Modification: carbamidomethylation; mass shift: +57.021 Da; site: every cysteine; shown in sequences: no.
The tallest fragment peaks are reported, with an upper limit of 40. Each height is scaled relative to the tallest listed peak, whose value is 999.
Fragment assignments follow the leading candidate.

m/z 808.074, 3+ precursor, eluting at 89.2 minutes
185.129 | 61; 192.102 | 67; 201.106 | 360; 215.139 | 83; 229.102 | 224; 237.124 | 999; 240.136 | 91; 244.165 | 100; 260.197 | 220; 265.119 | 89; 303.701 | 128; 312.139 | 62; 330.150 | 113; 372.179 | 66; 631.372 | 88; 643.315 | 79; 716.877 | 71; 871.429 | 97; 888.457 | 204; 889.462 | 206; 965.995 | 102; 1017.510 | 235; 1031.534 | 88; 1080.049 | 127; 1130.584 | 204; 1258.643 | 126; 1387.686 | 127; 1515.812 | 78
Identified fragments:
- 260.20: y2 +LK
- 631.37: y5 +LEE
- 888.46: y7 +QE
- 1017.51: y8 +E
- 1130.58: y9 +L
- 1258.64: y10 +Q
- 1387.69: y11 +E
- 1515.81: y12 +K
- 265.12: b2 +TY
- 871.43: y7-17
- 237.12: a2
- 185.13: int LA
- 201.11: int PM-28
- 215.14: int TL
- 229.10: int PM
- 312.14: int PMT-18
- 330.15: int PMT
- 372.18: int ELE
- 643.32: int PMTLAE
- 889.46: y7 iso1
Proposed peptide: TYPMTLAEKEQLEQELEELK, 0.90
PTMs: none | Bond coverage: 9 of 19 | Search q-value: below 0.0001 | Taxon: Streptococcus mutans | Measured neutral mass: 2421.200 Da | Order taken from the database: T1-Y2, P3-E8, Q14-E15, L16-E18, L19-K20

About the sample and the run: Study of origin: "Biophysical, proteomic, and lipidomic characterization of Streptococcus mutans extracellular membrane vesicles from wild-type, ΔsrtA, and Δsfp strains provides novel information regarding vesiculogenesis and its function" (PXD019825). Sample from Streptococcus mutans serotype C. The sample: material: cytoplasmic membrane; medium: Terleckyj defined medium; genotype: sfp deletion. Digestion of the proteins employed trypsin. The instrument in this experiment was Q Exactive HF.